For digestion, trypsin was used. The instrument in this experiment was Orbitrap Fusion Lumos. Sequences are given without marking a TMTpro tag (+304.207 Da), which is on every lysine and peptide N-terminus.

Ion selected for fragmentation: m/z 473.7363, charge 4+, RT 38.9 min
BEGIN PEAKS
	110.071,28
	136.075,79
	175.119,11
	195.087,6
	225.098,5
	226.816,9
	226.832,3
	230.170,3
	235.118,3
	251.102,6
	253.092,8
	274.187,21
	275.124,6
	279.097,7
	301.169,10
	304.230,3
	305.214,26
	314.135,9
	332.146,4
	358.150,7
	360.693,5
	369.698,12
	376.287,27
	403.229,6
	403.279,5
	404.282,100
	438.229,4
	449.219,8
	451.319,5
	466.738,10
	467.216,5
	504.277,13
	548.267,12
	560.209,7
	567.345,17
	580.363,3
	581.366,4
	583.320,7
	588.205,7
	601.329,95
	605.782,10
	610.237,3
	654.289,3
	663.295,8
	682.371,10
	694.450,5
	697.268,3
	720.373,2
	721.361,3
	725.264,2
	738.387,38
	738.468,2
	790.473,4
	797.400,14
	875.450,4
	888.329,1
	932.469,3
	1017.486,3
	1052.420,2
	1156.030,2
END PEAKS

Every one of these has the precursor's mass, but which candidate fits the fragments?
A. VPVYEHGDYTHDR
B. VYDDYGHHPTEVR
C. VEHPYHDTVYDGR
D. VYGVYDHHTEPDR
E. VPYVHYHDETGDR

B; VYDDYGHHPTEVR. Matches among the b and y ions: 2 for A, 20 for B, 2 for C, 4 for D and 2 for E.

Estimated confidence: secure
Explained peaks:
- 110.07: Imm-H
- 136.08: Imm-Y
- 175.12: y1
- 195.09: int. GH
- 235.12: int. HP
- 251.10: int. YD-CO
- 274.19: y2
- 275.12: int. HH
- 279.10: int. YD
- 301.17: y5^2
- 305.21: whole tag
- 332.15: int. GHH
- 358.15: int. YGH
- 360.69: y6-H2O^2
- 369.70: y6^2
- 376.29: a1
- 403.23: y3
- 404.28: b1
- 438.23: y7^2
- 466.74: y8^2
- 504.28: y4
- 548.27: y9^2
- 567.35: b2
- 583.32: y5-H2O
- 601.33: y5
- 605.78: y10^2
- 654.29: y11-H2O^2
- 663.30: y11^2
- 682.37: b3
- 720.37: y6-H2O
- 721.36: y6-NH3
- 738.39: y6
- 797.40: b4
- 875.45: y7
- 932.47: y8
- 1017.49: b6